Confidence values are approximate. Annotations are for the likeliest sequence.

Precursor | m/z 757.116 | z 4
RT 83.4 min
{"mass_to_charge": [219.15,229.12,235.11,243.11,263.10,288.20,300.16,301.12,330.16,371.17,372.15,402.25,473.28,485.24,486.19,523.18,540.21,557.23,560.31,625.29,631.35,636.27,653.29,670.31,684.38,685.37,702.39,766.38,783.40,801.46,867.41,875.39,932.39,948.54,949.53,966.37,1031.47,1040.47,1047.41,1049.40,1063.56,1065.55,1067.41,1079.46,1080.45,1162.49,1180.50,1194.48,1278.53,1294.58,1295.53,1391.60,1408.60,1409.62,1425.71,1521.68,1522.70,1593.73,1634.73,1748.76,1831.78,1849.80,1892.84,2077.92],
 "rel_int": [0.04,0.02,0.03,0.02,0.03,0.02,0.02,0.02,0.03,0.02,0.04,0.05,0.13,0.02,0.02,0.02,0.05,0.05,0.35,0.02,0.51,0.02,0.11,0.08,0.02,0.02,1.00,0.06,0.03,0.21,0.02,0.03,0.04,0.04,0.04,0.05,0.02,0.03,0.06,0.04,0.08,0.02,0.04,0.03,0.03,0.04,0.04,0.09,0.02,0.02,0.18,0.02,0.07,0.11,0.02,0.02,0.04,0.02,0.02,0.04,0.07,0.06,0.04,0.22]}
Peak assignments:
- 288.20: y2 +IR
- 402.25: y3 +N
- 473.28: y4 +A
- 560.31: y5 +S
- 631.35: y6 +A
- 702.39: y7 +A
- 801.46: y8 +V
- 948.54: y9 +F
- 1063.56: y10 +D
- 243.11: b3 +NAG
- 371.17: b4 +Q
- 486.19: b5 +D
- 557.23: b6 +A
- 670.31: b7 +I
- 783.40: b8 +I
- 1748.76: b16
- 1849.80: b17 +T
- 2077.92: b19 +LD
- 684.38: y7-H2O
- 685.37: y7-NH3
- 540.21: b6-NH3
- 653.29: b7-NH3
- 766.38: b8-NH3
- 867.41: b9-NH3
- 1831.78: b17-H2O
- 229.12: int LD
- 235.11: int FD-CO
- 263.10: int FD
- 300.16: int DAI
- 301.12: int GQD
- 330.16: int DTL
- 372.15: int AGQD
Peptide: NAGQDAIITFDKDDEDTLDFVAASANIR, probability 99%
Modifications: none
Bond coverage: 17 of 27
Protein match: Ubiquitin-activating enzyme E1-like (SMACR_07257, A0A8S8ZMW9)
Location: 355-382
Protein's organism: Sordaria macrospora
Measured neutral mass: 3024.435 Da

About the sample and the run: The origin of the sample is Sordaria macrospora. Sample details: strain: R19027 (wild type); genotype: wild type; genome: PRJNA391581; material: mycelium; time: 7 days; medium: BMM liquid medium; method: trypsin digestion, pH 8. Digestion of the proteins employed trypsin.